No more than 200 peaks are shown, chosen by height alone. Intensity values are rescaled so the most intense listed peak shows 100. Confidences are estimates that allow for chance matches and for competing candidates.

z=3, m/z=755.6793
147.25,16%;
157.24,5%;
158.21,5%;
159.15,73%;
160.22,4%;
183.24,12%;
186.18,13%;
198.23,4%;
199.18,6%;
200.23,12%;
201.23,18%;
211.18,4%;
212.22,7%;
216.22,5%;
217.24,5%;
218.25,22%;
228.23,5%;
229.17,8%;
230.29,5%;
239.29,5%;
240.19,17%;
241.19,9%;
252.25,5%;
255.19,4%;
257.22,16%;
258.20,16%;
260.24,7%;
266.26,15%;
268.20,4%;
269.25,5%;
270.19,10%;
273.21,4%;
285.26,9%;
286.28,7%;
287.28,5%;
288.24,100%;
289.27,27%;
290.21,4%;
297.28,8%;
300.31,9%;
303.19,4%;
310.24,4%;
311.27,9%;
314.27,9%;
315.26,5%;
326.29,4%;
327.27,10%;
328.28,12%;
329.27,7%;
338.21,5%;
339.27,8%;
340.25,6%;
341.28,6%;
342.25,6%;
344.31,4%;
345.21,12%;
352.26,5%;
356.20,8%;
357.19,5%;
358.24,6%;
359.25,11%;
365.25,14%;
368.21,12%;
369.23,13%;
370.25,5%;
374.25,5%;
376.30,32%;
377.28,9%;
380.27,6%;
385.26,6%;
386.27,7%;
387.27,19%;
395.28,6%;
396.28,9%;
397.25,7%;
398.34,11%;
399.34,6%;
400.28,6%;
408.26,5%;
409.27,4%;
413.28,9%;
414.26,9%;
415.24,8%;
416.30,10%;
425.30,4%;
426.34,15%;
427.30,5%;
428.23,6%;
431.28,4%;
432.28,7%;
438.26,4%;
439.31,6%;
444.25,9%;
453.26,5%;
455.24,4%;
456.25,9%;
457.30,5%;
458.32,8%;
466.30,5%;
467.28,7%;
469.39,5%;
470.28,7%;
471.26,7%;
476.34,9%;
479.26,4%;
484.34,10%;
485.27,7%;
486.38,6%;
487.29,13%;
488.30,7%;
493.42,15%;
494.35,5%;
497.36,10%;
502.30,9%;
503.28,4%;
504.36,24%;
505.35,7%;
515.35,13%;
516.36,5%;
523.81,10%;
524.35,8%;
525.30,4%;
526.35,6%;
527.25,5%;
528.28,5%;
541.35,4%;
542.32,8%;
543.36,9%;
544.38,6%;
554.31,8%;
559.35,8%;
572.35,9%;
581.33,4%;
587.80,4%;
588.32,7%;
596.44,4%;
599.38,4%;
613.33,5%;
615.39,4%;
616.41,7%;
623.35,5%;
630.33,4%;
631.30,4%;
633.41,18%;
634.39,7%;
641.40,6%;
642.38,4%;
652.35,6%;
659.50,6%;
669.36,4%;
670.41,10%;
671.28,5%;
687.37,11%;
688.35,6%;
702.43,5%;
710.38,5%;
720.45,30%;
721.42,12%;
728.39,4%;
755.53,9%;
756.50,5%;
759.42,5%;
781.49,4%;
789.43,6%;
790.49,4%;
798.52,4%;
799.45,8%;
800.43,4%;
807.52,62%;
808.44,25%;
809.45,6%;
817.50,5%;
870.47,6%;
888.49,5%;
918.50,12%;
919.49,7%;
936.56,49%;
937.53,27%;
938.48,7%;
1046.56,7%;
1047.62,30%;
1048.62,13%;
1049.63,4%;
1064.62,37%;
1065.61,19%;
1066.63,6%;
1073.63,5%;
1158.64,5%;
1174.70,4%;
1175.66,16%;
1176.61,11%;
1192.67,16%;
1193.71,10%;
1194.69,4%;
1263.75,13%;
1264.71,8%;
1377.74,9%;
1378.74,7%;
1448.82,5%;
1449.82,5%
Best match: SAEVGAGSSAANAQQESSEQSAAK
Confidence in the match: almost certain
Could also be: none
Elemental formula: C88H145N29O41
Bond coverage: 20 of 23
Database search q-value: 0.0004
Measured neutral mass: 2264.016 Da
Order not shown by the fragments: S1-A2, S8-A10
Explained peaks:
mz,ion
147.25,y1 +K
218.25,y2 +A
289.27,y3 +A
376.30,y4 +S
504.36,y5 +Q
633.41,y6 +E
720.45,y7 +S
807.52,y8 +S
936.56,y9 +E
1064.62,y10 +Q
1192.67,y11 +Q
1263.75,y12 +A
1377.74,y13 +N
1448.82,y14 +A
159.15,b2 +SA
288.24,b3 +E
387.27,b4 +V
444.25,b5 +G
515.35,b6 +A
572.35,b7 +G
817.50,b10 +SSA
888.49,b11 +A
1073.63,b13 +NA
200.23,y2-18
201.23,y2-17
615.39,y6-18
702.43,y7-18
918.50,y9-18
1046.56,y10-18
270.19,b3-18
369.23,b4-18
426.34,b5-18
497.36,b6-18
554.31,b7-18
641.40,b8-18
728.39,b9-18
799.45,b10-18
870.47,b11-18
260.24,a3
416.30,a5
359.25,y4-17 or a4
487.29,y5-17 or a6
377.28,y4 iso1
427.30,b5-18 iso1
505.35,y5 iso1
516.36,b6 iso1
634.39,y6 iso1
721.42,y7 iso1
800.43,b10-18 iso1
808.44,y8 iso1
937.53,y9 iso1
1065.61,y10 iso1
1193.71,y11 iso1
1264.71,y12 iso1
1378.74,y13 iso1
1449.82,y14 iso1

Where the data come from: The biological source of the sample is Apis mellifera. The sample: material: hemocytes; extract: cell-surface tryptic shaving peptides. Peptides were produced with trypsin as the protease. Run on Orbitrap Exploris 240, fragmented with HCD. Fragment m/z values are accurate only to about 0.5.